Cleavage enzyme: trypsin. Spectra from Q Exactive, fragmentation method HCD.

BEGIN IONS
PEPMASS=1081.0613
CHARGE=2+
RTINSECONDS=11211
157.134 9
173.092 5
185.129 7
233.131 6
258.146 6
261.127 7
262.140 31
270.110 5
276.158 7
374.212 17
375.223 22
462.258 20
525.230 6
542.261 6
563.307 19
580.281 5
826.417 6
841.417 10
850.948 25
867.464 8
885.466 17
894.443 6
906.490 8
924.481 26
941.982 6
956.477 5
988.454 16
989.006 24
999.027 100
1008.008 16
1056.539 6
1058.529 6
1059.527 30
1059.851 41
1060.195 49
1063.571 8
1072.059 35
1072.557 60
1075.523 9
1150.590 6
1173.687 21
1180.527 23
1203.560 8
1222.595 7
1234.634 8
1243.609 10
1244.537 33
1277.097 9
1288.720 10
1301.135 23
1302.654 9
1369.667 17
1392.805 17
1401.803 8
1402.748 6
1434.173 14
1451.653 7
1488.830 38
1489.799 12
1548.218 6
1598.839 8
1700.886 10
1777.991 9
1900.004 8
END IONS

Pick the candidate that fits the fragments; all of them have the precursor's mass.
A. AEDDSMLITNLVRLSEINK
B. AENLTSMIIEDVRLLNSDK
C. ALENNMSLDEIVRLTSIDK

C.

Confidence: 0.99
Fragment matches:
| m/z | ion |
|---|---|
| 262.140 | y2+ |
| 375.223 | y3+ |
| 462.258 | y4+ |
| 563.307 | y5+ |
| 1173.687 | y10+ |
| 1288.720 | y11+ |
| 1401.803 | y12+ |
| 1488.830 | y13+ |
| 867.464 | y15++ |
| 924.481 | y16++ |
| 989.006 | y17++ |
| 185.129 | b2+ |
| 542.261 | b5+ |
| 988.454 | b9+ |
| 1598.839 | b14+ |
| 1900.004 | b17+ |
| 1008.008 | b18++ |
| 525.230 | b5-NH3+ |
| 941.982 | b17-NH3++ |
| 157.134 | a2+ |
| 1072.059 | precursor-H2O++ |
| 1072.557 | precursor-NH3++ |